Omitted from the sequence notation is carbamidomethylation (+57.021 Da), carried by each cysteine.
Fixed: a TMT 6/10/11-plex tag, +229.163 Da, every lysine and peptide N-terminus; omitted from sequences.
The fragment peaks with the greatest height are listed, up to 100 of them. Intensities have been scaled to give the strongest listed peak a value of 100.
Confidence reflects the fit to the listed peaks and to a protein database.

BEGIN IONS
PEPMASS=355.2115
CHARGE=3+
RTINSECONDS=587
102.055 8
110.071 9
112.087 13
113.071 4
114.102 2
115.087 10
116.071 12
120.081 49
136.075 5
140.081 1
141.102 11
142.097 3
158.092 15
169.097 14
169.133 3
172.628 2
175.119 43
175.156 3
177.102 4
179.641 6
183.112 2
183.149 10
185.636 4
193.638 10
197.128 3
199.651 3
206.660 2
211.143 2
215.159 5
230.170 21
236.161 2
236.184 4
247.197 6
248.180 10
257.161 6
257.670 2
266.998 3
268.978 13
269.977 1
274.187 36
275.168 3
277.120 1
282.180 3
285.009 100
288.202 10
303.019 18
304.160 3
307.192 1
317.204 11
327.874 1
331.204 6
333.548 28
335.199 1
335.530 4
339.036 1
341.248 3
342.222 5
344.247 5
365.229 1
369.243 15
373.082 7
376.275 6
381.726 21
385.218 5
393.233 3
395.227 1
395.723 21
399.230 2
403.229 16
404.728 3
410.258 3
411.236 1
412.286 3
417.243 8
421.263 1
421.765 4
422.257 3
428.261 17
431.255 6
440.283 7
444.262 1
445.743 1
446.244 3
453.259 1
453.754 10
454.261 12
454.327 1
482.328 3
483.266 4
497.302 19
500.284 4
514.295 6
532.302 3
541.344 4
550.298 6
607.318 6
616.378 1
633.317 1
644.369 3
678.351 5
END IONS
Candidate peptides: {"RAGFEVR": "99%"}
Share of listed intensity explained: 37%
Bond coverage: 6 of 6
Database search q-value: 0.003
Protein's organism: Qipengyuania flava
Observed mass: 1062.613 Da
Cleavage: one end was not made by the enzyme
Residues the ladder does not order: none
Assigned peaks: 175.119 y1 +R; 274.187 y2 +V; 403.229 y3 +E; 550.298 y4 +F; 607.318 y5 +G; 304.160 y5²⁺; 678.351 y6 +A; 193.638 b1²⁺ +R; 257.670 b3²⁺ +AG; 331.204 b4²⁺ +F; 395.723 b5²⁺ +E; 158.092 y1-NH3; 257.161 y2-NH3; 385.218 y3-H2O; 440.283 b2-NH3; 497.302 b3-NH3; 644.369 b4-NH3; 102.055 immonium E; 112.087 immonium R-NH3; 120.081 immonium F; 230.170 cleaved tag

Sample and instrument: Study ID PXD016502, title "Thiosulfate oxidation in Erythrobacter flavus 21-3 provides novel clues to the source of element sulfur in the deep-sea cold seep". The material is from Qipengyuania flava. The sample: strain: 21-3; genome: CP032228; material: cells; genotype: wild type; medium: 2216E marine broth in artificial seawater. The proteins had been digested by trypsin. Run on Q Exactive Plus, fragmented with HCD.